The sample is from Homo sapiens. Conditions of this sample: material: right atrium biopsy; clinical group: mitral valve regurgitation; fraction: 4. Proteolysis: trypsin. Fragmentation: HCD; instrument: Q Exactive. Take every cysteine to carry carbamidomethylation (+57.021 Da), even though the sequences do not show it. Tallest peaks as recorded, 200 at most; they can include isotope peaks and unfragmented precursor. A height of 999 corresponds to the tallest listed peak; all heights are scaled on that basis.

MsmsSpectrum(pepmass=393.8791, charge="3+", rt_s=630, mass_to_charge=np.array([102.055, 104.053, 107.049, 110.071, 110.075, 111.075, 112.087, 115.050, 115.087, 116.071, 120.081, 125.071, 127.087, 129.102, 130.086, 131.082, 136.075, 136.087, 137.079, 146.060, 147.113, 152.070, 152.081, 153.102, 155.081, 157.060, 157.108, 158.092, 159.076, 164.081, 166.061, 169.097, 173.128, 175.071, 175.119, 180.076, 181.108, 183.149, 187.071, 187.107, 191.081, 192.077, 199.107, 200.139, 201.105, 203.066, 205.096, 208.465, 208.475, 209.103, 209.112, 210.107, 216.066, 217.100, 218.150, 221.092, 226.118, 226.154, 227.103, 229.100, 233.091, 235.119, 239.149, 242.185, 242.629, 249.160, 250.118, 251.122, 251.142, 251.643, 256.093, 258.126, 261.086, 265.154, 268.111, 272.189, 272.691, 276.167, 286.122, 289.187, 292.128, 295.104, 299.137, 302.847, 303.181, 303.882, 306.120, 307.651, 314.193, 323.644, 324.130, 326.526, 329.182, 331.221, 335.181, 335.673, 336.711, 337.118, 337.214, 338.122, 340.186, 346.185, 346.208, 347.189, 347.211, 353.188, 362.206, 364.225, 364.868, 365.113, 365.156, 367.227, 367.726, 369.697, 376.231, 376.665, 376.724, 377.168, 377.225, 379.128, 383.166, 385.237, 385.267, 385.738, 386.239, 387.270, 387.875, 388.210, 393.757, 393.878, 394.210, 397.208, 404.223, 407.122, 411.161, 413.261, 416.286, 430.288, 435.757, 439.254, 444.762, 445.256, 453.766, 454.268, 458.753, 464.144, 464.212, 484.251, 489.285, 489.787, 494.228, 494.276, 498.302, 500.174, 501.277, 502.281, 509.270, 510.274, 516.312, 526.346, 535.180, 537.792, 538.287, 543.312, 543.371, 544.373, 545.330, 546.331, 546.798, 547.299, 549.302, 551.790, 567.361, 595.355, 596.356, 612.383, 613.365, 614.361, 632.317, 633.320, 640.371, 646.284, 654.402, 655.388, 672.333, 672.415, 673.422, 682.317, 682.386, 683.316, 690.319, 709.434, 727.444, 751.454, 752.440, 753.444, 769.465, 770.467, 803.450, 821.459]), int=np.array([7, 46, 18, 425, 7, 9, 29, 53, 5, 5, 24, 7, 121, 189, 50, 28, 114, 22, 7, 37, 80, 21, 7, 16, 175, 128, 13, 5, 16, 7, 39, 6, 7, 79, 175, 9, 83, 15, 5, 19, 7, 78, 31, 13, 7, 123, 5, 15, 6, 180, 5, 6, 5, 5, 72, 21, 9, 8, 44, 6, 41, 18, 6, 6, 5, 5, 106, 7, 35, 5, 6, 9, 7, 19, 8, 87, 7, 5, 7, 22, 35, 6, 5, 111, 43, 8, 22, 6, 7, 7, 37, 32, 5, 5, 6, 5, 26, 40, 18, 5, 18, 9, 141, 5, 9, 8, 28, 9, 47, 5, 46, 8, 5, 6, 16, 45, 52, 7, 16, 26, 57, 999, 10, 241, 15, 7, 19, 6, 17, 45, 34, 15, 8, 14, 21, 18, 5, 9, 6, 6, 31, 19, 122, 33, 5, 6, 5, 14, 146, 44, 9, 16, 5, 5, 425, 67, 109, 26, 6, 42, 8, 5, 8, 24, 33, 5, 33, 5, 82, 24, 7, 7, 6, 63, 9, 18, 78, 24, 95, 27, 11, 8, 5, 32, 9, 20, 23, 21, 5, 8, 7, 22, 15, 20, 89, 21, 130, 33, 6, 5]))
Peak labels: 175.12 y1+ +R, 331.22 y2+ +R, 430.29 y3+ +V, 543.37 y4+ +L, 272.19 y4++, 672.42 y5+ +E, 336.71 y5++, 769.47 y6+ +P, 385.24 y6++, 453.77 y7++ +H, 302.85 y7+++, 489.29 y8++ +A, 326.53 y8+++, 546.80 y9++ +D, 364.87 y9+++, 203.07 b2+ +SD, 411.16 b4+ +AH, 157.11 y1-H2O+, 158.09 y1-NH3+, 314.19 y2-NH3+, 413.26 y3-NH3+, 526.35 y4-NH3+, 654.40 y5-H2O+, 655.39 y5-NH3+, 751.45 y6-H2O+, 752.44 y6-NH3+, 376.23 y6-H2O++, 376.72 y6-NH3++, 444.76 y7-H2O++, 445.26 y7-NH3++, 537.79 y9-H2O++, 538.29 y9-NH3++, 256.09 b3-H2O+, 175.07 a2+, 383.17 a4+, 387.88 precursor-H2O+++, 393.88 precursor+++, 159.08 internal-DA-CO, 181.11 internal-AH-CO, 187.07 internal-DA, 199.11 internal-PE-CO, 209.10 internal-AH, 227.10 internal-PE, 235.12 internal-HP, 324.13 internal-DAH, 340.19 internal-PEL, 439.25 internal-PELV, 498.30 internal-ELVR, 595.36 internal-PELVR, 102.06 imm E, 110.07 imm H, 112.09 imm R-NH3, 111.08 imm H 13C, 210.11 internal-AH 13C, 272.69 y4++ 13C, 303.18 y7+++ 13C, 337.21 y5++ 13C, 377.23 y6-NH3++ 13C, 385.74 y6++ 13C, 386.24 y6++ 13C2, 388.21 precursor-H2O+++ 13C, 394.21 precursor+++ 13C, 454.27 y7++ 13C, 489.79 y8++ 13C, 544.37 y4+ 13C, 547.30 y9++ 13C, 596.36 internal-PELVR 13C, 753.44 y6-NH3+ 13C, 770.47 y6+ 13C
Peptide call: SDAHPELVRR 0.99
Mods: none
Calculated mass: 1178.6156 Da
Bonds covered: 9 of 9
Measured neutral mass: 1178.615 Da